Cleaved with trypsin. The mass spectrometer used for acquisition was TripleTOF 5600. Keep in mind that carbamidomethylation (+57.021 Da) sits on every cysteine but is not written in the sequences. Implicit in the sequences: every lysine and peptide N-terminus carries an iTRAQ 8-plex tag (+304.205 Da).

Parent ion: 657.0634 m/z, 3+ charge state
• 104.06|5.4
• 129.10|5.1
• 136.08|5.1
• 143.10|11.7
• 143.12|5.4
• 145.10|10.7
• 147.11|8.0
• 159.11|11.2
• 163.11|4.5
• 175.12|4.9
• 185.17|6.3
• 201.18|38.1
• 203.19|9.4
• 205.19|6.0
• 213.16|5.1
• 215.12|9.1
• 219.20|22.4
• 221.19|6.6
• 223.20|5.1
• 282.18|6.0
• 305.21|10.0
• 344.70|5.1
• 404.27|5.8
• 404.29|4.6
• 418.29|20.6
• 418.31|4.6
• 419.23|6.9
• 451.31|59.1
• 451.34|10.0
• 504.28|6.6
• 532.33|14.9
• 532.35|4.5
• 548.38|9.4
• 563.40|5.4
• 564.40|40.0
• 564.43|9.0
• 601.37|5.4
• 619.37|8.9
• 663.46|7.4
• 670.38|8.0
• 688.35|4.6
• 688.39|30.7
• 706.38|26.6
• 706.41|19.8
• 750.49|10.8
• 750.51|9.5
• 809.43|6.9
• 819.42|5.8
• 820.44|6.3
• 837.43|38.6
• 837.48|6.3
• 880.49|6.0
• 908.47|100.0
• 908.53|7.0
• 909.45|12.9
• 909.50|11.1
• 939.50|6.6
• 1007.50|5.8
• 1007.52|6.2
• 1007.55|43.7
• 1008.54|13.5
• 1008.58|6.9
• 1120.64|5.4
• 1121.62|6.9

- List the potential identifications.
  1. INSSMAVLVSVLK (0.99)

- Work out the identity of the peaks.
  104.06: M immonium | 213.16: int VL | 305.21: tag ion | 418.29: b1 | 451.31: y1 | 532.33: b2 | 564.40: y2 | 601.37: b3-H2O | 619.37: b3 | 663.46: y3 | 688.39: b4-H2O | 706.41: b4 | 750.51: y4 | 819.42: b5-H2O | 837.43: b5 | 908.47: b6 | 1007.55: b7 | 1120.64: b8

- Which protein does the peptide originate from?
  NAD-dependent epimerase/dehydratase domain-containing protein (Ahy_A01g004331, A0A445EVS5), residues 198 to 210 (shared; other genes: 1).